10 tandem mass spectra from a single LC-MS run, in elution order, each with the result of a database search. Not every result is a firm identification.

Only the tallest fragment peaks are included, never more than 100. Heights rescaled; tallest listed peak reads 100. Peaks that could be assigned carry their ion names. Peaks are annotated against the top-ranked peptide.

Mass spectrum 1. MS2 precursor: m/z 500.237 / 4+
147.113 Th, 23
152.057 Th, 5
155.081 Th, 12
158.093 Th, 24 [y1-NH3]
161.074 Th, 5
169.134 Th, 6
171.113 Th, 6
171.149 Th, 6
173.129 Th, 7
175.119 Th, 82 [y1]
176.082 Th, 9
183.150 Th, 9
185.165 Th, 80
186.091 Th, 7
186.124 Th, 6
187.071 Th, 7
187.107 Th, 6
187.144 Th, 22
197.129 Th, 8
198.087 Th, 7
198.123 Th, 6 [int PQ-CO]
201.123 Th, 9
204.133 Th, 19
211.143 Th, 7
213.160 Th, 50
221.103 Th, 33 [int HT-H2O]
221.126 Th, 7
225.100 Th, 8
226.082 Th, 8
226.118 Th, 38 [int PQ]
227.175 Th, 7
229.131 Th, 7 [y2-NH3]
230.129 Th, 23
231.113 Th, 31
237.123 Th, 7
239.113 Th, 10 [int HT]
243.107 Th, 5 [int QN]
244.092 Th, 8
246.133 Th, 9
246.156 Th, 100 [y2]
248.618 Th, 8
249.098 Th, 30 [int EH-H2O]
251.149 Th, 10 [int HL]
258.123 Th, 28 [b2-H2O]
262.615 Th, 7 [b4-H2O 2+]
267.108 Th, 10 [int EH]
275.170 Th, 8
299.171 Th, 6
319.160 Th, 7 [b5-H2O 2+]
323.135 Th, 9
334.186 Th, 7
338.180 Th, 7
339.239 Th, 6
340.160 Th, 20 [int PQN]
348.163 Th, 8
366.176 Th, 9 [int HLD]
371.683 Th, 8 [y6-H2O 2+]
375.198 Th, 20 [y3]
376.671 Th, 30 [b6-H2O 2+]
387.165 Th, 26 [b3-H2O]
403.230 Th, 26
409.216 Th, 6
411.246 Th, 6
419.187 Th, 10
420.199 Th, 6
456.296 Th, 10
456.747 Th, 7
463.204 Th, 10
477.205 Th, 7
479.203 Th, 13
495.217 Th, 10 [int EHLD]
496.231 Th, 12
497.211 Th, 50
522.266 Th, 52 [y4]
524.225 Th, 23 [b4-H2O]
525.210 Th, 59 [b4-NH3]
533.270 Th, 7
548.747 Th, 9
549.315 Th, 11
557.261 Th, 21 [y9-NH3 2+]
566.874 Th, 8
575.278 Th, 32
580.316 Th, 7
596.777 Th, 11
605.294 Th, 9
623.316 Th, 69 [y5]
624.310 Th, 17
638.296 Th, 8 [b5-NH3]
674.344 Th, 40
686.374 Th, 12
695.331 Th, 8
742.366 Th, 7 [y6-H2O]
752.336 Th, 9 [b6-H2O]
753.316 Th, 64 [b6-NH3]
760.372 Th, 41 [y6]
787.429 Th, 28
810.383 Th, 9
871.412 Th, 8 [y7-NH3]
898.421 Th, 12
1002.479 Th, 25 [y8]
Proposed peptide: QFEHLDPQNQHTFEAR with an M+1 precursor
Certainty: probable
Not ruled out: nothing close
Explained intensity: 51%
Protein match: Nucleobindin-1 (NUCB1, Q02818)

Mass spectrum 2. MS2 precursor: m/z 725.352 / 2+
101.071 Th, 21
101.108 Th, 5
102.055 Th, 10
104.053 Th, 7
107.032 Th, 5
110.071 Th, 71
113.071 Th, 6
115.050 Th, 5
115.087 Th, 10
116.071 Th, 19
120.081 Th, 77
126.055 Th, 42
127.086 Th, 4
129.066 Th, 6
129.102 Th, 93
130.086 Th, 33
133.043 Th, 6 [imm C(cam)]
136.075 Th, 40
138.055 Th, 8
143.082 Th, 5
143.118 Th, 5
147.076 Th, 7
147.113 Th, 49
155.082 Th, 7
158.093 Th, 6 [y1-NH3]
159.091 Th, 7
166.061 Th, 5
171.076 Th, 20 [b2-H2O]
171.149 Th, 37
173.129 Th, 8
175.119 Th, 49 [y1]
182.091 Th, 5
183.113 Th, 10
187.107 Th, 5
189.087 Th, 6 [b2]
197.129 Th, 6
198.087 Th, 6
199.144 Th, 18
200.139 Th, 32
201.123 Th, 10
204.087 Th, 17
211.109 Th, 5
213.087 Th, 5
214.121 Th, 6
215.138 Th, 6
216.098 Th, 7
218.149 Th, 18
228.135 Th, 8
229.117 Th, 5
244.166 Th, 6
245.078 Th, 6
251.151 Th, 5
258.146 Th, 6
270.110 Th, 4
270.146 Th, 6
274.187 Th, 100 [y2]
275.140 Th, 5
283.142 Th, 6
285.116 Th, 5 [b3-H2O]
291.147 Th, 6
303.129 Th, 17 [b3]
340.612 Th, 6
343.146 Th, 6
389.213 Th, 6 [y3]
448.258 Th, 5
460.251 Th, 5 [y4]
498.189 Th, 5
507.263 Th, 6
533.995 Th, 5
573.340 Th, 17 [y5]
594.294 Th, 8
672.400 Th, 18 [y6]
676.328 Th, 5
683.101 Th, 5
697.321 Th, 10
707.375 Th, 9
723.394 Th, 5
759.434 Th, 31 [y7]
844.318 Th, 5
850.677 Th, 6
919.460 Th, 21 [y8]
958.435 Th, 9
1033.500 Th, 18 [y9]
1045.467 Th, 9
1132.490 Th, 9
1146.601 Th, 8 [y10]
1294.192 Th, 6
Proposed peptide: STNLNC[Carbamidomethyl]SVIADVR with an M+1 precursor
Certainty: uncertain
Not ruled out: STN[Deamidated]LNC[Carbamidomethyl]SVIADVR, outside chance; STNLN[Deamidated]C[Carbamidomethyl]SVIADVR, outside chance
Protein match: Large ribosomal subunit protein mL53 (MRPL53, Q96EL3)

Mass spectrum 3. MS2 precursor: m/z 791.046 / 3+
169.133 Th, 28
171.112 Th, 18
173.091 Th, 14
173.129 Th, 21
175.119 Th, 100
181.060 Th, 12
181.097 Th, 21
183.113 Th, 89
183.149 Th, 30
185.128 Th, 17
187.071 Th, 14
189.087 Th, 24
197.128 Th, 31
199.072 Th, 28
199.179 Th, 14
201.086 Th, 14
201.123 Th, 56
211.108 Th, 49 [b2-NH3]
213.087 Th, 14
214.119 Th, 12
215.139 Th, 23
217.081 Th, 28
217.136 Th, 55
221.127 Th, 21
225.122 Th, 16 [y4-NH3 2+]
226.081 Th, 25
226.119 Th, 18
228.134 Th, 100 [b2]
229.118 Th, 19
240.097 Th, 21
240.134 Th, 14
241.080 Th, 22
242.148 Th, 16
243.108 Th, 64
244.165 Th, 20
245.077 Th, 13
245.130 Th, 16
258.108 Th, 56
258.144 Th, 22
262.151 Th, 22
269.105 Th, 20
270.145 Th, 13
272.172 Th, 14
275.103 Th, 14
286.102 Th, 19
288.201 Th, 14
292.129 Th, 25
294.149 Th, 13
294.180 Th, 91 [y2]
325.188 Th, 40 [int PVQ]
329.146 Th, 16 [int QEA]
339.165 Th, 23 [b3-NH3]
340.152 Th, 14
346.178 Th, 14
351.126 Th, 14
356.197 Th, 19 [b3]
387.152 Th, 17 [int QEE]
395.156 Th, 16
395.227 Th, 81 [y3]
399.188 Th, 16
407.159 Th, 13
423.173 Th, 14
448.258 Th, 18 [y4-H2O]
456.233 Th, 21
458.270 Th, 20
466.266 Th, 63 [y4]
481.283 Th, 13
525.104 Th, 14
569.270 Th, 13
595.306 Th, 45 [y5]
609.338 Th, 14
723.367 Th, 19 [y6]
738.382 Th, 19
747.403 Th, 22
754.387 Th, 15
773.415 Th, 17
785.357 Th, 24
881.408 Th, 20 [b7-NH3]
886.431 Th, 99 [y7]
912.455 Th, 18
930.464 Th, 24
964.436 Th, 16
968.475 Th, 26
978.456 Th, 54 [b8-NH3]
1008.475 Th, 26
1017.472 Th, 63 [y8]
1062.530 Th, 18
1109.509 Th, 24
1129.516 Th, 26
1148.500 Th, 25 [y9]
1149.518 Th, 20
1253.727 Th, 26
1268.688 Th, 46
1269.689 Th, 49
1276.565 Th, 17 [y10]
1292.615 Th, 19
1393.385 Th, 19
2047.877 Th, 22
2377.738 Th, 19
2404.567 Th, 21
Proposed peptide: INQEEQRPVQMMYQEATFK with an M+1 precursor
Certainty: probable
Not ruled out: nothing close
Explained intensity: 32%
Protein match: Serpin B9 (SERPINB9, P50453)

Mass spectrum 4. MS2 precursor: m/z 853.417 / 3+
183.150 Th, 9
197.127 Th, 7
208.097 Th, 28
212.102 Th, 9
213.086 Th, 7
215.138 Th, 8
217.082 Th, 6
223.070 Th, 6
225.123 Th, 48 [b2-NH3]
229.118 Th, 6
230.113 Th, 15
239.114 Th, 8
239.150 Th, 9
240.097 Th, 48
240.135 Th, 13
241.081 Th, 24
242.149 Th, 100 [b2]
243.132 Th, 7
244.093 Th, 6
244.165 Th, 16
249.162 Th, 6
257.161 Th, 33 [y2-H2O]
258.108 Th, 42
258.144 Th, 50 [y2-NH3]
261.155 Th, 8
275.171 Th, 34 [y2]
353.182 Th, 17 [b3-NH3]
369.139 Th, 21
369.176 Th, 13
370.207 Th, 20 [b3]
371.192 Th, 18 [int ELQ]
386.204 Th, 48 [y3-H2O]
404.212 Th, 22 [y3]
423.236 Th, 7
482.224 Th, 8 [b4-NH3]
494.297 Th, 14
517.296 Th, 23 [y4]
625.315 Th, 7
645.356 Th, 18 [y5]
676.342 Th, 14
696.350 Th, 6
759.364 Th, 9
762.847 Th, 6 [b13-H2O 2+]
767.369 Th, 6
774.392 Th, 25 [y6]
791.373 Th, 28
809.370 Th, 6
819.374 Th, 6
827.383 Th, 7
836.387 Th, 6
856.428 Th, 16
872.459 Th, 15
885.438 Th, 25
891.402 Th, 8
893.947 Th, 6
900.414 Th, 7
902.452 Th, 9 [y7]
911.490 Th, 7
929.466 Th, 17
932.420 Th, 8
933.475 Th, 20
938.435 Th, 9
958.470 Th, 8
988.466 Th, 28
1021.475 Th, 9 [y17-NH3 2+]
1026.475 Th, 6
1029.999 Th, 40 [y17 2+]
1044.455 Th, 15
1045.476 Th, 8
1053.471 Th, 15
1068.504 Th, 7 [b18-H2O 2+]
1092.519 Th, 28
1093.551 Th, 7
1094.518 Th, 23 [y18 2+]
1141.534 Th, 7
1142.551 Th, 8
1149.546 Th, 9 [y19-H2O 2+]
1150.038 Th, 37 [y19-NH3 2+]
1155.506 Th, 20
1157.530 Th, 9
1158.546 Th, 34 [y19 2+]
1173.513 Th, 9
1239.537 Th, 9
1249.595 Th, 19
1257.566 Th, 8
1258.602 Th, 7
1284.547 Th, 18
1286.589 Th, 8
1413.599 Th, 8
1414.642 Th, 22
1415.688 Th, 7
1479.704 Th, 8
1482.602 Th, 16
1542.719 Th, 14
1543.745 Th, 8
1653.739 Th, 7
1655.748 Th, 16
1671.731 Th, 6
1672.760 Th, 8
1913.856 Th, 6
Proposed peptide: LQQEGSENERIEELQEQLEQK with an M+1 precursor
Certainty: probable
Not ruled out: nothing close
Explained intensity: 41%
Protein match: Protein Hook homolog 1 (HOOK1, Q9UJC3)

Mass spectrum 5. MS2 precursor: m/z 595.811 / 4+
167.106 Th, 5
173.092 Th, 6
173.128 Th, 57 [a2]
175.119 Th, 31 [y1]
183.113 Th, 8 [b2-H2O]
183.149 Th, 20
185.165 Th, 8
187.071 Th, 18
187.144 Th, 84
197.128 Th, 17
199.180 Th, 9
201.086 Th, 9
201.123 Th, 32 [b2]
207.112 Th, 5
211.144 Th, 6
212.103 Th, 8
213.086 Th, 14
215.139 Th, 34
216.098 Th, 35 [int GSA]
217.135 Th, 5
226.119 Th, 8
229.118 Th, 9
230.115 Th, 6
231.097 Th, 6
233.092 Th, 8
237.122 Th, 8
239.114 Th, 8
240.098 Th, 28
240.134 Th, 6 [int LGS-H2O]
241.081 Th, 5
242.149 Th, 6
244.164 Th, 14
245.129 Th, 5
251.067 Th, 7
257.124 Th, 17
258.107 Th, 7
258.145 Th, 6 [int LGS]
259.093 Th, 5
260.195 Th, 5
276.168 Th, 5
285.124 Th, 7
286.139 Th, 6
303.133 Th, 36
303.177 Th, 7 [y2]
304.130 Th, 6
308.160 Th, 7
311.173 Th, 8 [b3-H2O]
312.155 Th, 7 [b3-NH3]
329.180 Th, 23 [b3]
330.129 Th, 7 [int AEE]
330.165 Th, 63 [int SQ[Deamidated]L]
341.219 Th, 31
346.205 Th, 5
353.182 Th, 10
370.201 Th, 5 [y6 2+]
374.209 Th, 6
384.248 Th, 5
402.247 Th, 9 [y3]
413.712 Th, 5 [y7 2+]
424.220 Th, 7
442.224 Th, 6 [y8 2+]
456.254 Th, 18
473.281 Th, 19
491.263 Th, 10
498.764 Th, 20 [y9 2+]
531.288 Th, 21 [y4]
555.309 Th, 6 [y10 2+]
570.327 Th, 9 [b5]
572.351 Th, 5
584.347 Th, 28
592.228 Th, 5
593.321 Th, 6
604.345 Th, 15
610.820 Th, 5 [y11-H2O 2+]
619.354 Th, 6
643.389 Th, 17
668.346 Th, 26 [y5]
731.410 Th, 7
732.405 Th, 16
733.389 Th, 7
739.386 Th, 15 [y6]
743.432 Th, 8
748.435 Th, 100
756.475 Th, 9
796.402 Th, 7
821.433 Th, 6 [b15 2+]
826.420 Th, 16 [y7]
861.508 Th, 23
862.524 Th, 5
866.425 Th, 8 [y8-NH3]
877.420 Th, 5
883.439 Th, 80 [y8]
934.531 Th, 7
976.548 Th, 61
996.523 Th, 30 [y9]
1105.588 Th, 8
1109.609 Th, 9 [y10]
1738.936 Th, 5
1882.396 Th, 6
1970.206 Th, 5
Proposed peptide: SLQQLAEERSQ[Deamidated]LLGSAHEVQR
Certainty: favoured
Not ruled out: SLQQ[Deamidated]LAEERSQLLGSAHEVQR, outside chance; SLQQLAEERSQLLGSAHEVQR with an M+1 precursor, outside chance
Protein match: Spectrin alpha chain, non-erythrocytic 1 (SPTAN1, Q13813)

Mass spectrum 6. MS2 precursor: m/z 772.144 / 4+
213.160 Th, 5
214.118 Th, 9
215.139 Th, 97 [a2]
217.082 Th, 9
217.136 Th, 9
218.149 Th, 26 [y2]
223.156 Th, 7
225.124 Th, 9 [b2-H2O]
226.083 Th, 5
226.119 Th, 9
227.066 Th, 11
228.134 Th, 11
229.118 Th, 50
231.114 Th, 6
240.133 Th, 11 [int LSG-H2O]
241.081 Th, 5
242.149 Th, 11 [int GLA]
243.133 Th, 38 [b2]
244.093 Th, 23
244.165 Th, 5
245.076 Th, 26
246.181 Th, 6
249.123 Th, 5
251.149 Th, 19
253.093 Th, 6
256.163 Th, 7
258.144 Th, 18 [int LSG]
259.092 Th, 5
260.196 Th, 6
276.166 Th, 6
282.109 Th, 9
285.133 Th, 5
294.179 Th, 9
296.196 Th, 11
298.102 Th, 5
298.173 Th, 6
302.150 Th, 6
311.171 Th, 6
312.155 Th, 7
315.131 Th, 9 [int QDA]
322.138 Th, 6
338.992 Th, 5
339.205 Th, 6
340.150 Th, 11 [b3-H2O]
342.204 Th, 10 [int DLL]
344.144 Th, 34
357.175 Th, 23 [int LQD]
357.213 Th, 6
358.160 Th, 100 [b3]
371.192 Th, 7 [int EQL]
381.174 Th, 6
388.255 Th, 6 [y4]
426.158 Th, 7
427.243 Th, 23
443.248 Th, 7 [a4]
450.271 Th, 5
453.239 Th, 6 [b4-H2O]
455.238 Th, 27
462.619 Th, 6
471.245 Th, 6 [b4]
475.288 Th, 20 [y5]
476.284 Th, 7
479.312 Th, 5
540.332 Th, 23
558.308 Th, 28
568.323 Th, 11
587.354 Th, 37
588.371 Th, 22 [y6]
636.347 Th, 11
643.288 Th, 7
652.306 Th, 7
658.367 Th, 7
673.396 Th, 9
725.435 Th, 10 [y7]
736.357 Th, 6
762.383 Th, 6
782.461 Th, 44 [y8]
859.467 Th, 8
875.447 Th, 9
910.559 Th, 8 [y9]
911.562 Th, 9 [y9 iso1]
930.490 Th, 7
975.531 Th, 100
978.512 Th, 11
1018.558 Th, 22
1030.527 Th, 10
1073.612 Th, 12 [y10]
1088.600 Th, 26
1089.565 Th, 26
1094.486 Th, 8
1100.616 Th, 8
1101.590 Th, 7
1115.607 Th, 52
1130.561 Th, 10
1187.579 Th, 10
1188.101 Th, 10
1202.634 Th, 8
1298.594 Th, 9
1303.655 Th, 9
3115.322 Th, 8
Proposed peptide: LEDLLQDAQDEKEQLNEYKGHLSGLAK with an M+1 precursor
Certainty: favoured
Not ruled out: LEDLLQDAQDEKEQ[Deamidated]LNEYKGHLSGLAK, outside chance; LEDLLQDAQDEKEQLN[Deamidated]EYKGHLSGLAK, outside chance
Protein match: Plectin (PLEC, Q15149)

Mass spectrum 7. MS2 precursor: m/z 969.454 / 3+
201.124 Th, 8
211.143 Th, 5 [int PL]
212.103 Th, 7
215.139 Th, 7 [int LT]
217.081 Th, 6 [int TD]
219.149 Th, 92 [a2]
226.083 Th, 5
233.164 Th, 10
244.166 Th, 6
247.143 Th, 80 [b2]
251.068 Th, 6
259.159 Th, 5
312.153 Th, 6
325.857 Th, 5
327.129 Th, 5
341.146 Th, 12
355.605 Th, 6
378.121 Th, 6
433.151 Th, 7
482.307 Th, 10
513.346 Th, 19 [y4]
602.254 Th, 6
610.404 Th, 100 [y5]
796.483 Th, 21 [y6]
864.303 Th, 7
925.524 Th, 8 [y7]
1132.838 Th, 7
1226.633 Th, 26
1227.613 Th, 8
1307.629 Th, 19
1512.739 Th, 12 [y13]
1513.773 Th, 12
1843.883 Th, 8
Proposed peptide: VFLTDTDPN[Deamidated]ENFSAQGEDEWPPLRK
Certainty: uncertain
Not ruled out: VFLTDTDPNEN[Deamidated]FSAQGEDEWPPLRK, uncertain
Protein match: LLGL scribble cell polarity complex component 2 (LLGL2, Q6P1M3)

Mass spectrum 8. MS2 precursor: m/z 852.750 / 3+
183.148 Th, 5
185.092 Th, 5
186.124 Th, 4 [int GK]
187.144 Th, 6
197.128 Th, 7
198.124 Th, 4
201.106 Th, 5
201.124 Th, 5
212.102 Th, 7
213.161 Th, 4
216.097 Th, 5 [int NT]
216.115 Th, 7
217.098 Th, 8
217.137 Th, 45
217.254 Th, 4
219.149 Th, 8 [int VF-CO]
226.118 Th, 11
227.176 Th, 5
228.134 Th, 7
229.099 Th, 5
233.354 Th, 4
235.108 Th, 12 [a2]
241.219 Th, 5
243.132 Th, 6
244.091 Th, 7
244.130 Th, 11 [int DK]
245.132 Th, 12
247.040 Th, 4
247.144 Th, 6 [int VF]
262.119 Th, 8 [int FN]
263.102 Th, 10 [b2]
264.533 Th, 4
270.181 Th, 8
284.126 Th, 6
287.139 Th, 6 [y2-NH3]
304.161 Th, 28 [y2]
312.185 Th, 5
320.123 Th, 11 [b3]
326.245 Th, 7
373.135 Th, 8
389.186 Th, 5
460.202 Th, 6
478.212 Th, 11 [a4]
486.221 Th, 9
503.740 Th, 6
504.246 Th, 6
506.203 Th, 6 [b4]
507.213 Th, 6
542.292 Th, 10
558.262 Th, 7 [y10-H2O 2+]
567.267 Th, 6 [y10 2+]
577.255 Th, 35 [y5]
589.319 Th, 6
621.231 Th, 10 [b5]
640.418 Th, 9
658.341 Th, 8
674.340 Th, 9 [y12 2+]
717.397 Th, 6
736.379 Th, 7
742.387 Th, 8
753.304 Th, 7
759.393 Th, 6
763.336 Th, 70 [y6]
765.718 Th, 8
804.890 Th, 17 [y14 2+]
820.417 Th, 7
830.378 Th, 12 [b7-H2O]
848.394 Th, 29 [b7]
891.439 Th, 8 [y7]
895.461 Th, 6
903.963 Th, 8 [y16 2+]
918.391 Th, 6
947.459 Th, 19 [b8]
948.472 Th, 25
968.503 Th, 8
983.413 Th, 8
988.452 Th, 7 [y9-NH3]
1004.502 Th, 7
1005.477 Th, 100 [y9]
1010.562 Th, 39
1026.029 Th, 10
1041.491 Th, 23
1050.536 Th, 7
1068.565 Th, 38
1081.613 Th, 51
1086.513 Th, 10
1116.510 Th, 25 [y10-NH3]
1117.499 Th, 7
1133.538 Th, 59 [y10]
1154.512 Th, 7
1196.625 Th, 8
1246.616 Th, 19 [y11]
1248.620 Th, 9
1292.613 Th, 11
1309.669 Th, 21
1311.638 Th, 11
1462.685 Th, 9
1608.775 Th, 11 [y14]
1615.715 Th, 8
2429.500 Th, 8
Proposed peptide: FDGWDKVVFNTLQGGKWGSEER with an M+1 precursor
Certainty: probable
Not ruled out: nothing close
Explained intensity: 46%
Protein match: Galectin-4 (LGALS4, P56470)

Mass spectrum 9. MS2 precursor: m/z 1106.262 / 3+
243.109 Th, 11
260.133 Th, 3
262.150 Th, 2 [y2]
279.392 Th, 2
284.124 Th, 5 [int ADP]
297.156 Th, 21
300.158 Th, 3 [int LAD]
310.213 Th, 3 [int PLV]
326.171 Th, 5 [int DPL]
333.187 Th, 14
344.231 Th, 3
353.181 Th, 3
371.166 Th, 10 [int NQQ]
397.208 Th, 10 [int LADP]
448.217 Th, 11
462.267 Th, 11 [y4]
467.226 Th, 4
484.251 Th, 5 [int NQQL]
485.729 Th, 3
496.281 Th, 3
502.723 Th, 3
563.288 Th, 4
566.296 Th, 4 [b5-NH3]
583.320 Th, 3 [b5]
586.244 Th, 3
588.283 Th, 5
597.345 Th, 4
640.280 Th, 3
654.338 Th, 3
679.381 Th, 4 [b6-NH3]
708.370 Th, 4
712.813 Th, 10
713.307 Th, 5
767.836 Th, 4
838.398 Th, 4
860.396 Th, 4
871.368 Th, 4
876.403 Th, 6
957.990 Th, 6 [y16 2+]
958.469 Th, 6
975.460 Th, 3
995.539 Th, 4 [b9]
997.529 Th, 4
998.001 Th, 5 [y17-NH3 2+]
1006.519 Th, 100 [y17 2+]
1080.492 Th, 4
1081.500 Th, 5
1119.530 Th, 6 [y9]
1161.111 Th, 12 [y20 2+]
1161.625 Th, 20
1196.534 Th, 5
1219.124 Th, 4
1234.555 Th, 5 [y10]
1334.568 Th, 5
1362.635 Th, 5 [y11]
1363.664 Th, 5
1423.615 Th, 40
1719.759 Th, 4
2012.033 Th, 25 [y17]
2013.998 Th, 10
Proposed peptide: LVNQQLLADPLVPPQLTIKDFYMTDSISR with an M+1 precursor
Certainty: probable
Not ruled out: nothing close
Explained intensity: 47%
Protein match: NADH-ubiquinone oxidoreductase 75 kDa subunit, mitochondrial (NDUFS1, P28331)

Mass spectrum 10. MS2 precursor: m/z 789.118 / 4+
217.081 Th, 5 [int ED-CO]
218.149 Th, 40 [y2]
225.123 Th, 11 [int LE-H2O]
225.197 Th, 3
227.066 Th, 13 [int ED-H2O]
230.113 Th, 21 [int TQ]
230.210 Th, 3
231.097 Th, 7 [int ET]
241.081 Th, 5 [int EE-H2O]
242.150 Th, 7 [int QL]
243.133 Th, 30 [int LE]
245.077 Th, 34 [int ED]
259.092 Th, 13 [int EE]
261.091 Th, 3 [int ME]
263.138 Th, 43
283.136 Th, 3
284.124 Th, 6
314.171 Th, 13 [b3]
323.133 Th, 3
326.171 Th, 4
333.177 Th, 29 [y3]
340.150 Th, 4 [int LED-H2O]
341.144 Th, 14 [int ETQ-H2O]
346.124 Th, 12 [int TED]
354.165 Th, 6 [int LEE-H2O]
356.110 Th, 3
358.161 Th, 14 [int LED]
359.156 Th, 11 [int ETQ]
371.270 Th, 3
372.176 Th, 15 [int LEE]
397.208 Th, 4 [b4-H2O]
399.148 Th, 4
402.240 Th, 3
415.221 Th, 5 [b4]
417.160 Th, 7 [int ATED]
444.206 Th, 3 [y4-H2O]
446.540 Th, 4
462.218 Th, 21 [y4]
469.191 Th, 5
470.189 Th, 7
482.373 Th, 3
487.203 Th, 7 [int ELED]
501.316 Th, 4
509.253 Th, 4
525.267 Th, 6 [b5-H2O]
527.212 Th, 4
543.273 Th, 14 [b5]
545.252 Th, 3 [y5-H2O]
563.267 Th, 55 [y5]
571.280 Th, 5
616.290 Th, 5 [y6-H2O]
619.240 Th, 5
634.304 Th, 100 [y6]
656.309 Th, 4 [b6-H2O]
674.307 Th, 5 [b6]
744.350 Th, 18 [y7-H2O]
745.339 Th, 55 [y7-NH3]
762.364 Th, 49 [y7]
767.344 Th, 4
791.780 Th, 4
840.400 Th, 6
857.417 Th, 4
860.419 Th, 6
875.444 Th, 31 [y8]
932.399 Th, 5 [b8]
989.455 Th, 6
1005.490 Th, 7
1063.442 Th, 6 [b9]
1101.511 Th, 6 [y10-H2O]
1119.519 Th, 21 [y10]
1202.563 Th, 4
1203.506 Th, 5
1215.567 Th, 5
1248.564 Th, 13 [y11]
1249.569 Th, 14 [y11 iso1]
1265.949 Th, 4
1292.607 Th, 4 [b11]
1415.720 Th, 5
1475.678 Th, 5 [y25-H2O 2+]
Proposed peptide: ALETQMEEMKTQLEELEDELQATEDAK with an M+1 precursor
Certainty: probable
Not ruled out: nothing close
Explained intensity: 81%
Protein match: Myosin-11 (MYH11, P35749)

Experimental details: The origin of the sample is Homo sapiens. Proteins were digested with trypsin. Ions fragmented via HCD.